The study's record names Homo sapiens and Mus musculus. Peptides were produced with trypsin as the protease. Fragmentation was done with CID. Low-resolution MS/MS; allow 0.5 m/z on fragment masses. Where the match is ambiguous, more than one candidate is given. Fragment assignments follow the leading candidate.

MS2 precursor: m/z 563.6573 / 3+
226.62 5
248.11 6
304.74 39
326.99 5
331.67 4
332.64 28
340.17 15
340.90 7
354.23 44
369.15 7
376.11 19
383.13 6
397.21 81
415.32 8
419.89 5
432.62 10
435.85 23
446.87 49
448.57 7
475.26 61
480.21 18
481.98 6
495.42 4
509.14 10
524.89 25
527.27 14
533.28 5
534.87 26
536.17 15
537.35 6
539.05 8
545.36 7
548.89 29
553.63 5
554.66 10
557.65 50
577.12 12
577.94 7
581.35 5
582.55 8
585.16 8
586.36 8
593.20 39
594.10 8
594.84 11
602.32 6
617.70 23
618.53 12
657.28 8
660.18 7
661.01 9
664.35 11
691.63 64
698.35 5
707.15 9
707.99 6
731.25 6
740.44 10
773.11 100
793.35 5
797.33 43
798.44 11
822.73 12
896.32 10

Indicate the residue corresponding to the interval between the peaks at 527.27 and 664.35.
Gap of 137.08 observed, consistent with residue mass 137.06 for histidine (H).

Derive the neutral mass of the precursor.
The m/z less the proton mass (1.00728), all multiplied by 3, is 1687.950 Da.

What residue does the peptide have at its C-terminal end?
Lysine (K).

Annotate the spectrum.
332.64: b4^2
376.11: y1
397.21: b5^2
446.87: b6^2
448.57: y6^2
475.26: b7^2
527.27: b3
536.17: y2
537.35: y2 iso1
548.89: b8^2
557.65: parent-18^3
577.12: b9^2
593.20: y3
594.10: y3 iso1
617.70: y9^2
657.28: b10^2
664.35: b4
793.35: b5
797.33: y5
798.44: y5 iso1
896.32: y6

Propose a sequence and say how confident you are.
1. (+229.16)-LLAHEVGFGC(+57.02)K(+229.16) | secure

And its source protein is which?
Parkinson disease protein 7 homolog (Park7, Q99LX0, Mus musculus), residues 112 to 122.

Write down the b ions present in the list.
b3, b4, b5, b6, b7, b8, b9 and b10.

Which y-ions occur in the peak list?
y1, y2, y3, y5, y6 and y9.

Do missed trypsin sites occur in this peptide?
No site was missed.